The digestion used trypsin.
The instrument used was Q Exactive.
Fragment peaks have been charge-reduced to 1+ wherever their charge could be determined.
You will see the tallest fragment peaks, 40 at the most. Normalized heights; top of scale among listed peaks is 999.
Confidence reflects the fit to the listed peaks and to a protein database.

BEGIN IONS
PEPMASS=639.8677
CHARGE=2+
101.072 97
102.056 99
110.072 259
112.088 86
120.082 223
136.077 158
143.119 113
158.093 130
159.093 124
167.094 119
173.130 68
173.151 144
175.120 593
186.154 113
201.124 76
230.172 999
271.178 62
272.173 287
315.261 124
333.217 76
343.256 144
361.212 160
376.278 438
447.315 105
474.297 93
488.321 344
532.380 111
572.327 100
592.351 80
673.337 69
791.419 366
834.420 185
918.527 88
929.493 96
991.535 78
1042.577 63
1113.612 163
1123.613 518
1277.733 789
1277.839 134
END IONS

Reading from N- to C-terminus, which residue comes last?
Arginine, R.

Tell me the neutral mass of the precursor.
It is 1277.721 Da, since (m/z − 1.00728) × 2 gives that value.

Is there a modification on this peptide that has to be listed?
Yes - a TMT 6/10/11-plex tag on the N-terminus.

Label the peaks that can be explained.
112.088: Imm-R-17
158.093: y1-17
175.120: y1
230.172: intact tag
271.178: y2-17
333.217: a1
361.212: b1
474.297: b2
488.321: y4
791.419: b5
918.527: y8
991.535: b7

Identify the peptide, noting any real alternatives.
(+229.16)-MLTTDLSLR 0.99

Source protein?
Catalase-peroxidase (katG, Q0K815), residues 388 to 396.

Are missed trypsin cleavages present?
No missed sites.